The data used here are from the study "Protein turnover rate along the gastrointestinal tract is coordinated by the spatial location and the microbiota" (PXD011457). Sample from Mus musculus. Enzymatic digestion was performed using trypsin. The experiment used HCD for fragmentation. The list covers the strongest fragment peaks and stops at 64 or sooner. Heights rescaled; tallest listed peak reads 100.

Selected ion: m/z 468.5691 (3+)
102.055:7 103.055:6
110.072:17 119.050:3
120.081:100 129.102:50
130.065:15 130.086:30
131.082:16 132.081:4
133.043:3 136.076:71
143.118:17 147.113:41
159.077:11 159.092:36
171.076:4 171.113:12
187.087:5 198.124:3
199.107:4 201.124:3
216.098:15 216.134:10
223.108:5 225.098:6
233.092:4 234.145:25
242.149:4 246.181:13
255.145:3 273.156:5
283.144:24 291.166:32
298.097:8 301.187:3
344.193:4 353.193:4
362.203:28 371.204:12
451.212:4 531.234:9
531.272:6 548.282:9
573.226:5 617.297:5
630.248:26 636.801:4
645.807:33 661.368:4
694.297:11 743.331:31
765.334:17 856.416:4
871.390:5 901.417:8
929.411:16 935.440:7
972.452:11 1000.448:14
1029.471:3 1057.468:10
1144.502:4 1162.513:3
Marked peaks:
147.113	y1 +K
234.145	y2 +S
291.166	y3 +G
362.203	y4 +A
548.282	y5 +W
661.368	y6 +L
531.272	y9++ +RED
617.297	y11++ +GD
645.807	y12++ +G
171.113	b2 +LG
743.331	b7
856.416	b8 +L
129.102	y1-H2O
130.086	y1-NH3
216.134	y2-H2O
273.156	y3-H2O
344.193	y4-H2O
636.801	y12-H2O++
143.118	a2
216.098	int(AGS)
102.055	imm. E
159.092	imm. W
Ranking:
#1 LGGDREDLWAGSK, 0.99
Modified residues: none
Molecular formula: C60H94N18O21
Mass error: +1.0 ppm
Explained intensity: 45%
Cleavages seen: 9 of 12
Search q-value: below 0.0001
Source protein: Melanoma inhibitory activity protein 2 (Mia2, Q91ZV0)
Taxon: Mus musculus
Precursor neutral mass: 1402.685 Da
Order not shown by the fragments: G3-D4, R5-D7
Likely also present: FYSAGLAYC(cam)HSK (3+), giving y3 371.204, y4 531.234, y5 694.297, y6 765.334, y8 935.440